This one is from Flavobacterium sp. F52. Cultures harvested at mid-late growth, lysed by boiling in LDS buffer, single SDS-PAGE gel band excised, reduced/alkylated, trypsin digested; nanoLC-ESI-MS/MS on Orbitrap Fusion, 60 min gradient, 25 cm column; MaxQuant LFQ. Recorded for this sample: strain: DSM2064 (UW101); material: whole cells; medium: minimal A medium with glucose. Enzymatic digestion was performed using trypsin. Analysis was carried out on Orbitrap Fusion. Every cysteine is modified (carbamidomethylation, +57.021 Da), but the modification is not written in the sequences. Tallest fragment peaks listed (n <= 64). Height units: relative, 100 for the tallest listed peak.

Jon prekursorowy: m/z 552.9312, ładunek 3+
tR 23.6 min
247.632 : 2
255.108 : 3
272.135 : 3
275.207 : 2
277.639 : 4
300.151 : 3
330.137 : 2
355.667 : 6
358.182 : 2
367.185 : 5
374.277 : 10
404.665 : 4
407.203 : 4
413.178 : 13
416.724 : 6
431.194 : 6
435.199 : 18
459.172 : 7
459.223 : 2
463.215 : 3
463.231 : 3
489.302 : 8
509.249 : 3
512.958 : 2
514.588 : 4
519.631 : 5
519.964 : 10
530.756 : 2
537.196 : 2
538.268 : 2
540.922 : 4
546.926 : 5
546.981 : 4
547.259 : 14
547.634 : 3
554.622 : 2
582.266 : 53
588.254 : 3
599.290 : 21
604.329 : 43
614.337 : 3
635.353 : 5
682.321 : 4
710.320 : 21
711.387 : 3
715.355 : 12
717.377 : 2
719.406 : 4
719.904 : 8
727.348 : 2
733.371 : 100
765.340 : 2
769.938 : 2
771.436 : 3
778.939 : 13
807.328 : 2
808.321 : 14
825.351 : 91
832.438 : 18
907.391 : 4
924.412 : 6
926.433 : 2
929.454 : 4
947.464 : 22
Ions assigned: 275.207 y2 | 374.277 y3 | 489.302 y4 | 604.329 y5 | 733.371 y6 | 367.185 y6^2+ | 832.438 y7 | 416.724 y7^2+ | 947.464 y8 | 538.268 y9^2+ | 514.588 y12^3+ | 272.135 b2 | 435.199 b3 | 582.266 b4 | 710.320 b5 | 355.667 b5^2+ | 825.351 b6 | 413.178 b6^2+ | 924.412 b7 | 715.355 y6-H2O | 358.182 y6-H2O^2+ | 929.454 y8-H2O | 255.108 b2-NH3 | 808.321 b6-NH3 | 404.665 b6-NH3^2+ | 907.391 b7-NH3 | 407.203 a3 | 546.926 parent-H2O^3+ | 547.259 parent-NH3^3+ | 459.172 DVED internal
Assignment: DRYFQDVEDDVKK
Estimated probability: 99%
Modified residues: none
Calculated monoisotopic mass: 1655.7791 Da
Error: -4.4 ppm
Bond coverage: 11 of 12
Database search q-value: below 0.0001
Neutral mass: 1655.772 Da